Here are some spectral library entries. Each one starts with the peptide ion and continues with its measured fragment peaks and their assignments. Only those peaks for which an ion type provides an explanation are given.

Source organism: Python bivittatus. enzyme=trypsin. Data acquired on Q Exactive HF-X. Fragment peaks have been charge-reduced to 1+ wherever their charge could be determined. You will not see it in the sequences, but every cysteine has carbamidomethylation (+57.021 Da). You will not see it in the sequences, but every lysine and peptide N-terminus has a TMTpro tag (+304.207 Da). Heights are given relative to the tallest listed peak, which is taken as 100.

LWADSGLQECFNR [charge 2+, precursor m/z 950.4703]
120.081	3	immonium F
175.119	12	y1
272.135	4	y2-NH3
305.214	15	intact tag
390.303	15	a1
418.298	40	b1
596.261	13	y4
604.378	9	b2
675.415	5	b3
725.304	4	y5
790.442	15	b4
853.362	3	y6
934.496	7	b6
1023.467	5	y8
1047.581	7	b7
1110.499	58	y9
1175.639	3	b8
1225.527	10	y10
1296.564	16	y11
1304.684	3	b9
1482.643	30	y12
1899.933	100	p
Posterior probability: 99%

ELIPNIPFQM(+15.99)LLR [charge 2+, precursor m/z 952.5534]
120.081	3	immonium F
175.119	11	y1
305.214	9	intact tag
373.188	3	int. PFQ
406.263	5	a1
434.257	36	b1
519.347	6	a2
547.341	55	b2
632.430	12	a3
660.425	67	b3
856.503	7	y7-CH4SO
871.522	7	b5
956.609	4	a6
984.604	14	b6
1180.684	100	y10-CH4SO
1244.682	29	y10
1470.849	3	y12
Posterior probability: 99%

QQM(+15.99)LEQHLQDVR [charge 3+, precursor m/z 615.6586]
110.072	35	immonium H
158.092	4	y1-NH3
175.119	18	y1
251.150	4	int. HL
257.161	5	y2-NH3
274.188	100	y2
305.214	5	intact tag
389.215	3	y3
433.273	17	b1
494.237	5	int. HLQD
517.273	10	y4
533.337	4	a2
561.332	31	b2
630.357	21	y5
644.369	16	b3-CH4SO
708.367	24	b3
757.452	7	b4-CH4SO
767.417	24	y6
821.451	4	b4
886.496	12	b5-CH4SO
895.476	6	y7
950.495	4	b5
951.496	4	b5 13C
1014.555	11	b6-CH4SO
1024.518	10	y8
1078.552	5	b6
1220.640	4	y10-CH4SO
1507.783	9	b10-CH4SO
Posterior probability: 99%

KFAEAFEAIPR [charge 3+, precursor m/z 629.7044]
120.081	16	immonium F
175.119	27	y1
255.145	46	y2-NH3
272.172	42	y2
305.214	19	intact tag
456.293	54	y4
737.516	13	b1
803.441	42	y7
932.482	15	y8
1003.520	18	y9
1084.665	22	b4
1150.588	38	y10
1155.701	29	b5
1302.770	24	b6
1431.812	51	b7
1502.849	30	b8
1887.098	100	p
Posterior probability: 99%

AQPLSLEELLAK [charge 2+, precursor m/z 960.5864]
305.214	21	intact tag
348.256	8	a1
376.252	38	b1
451.320	47	y1
476.315	8	a2
504.310	58	b2
522.357	31	y2
635.441	20	y3
669.345	5	int. PLSLEE
686.453	5	a4
714.448	14	b4
748.526	10	y4
801.479	12	b5
877.568	10	y5
914.565	8	b6
1006.612	10	y6
1043.607	9	b7
1119.691	7	y7
1172.650	21	b8
1206.728	12	y8
1285.734	19	b9
1398.818	14	b10
1416.864	28	y10
1469.853	9	b11
1526.914	5	y11-H2O
1920.167	100	p
Posterior probability: 99%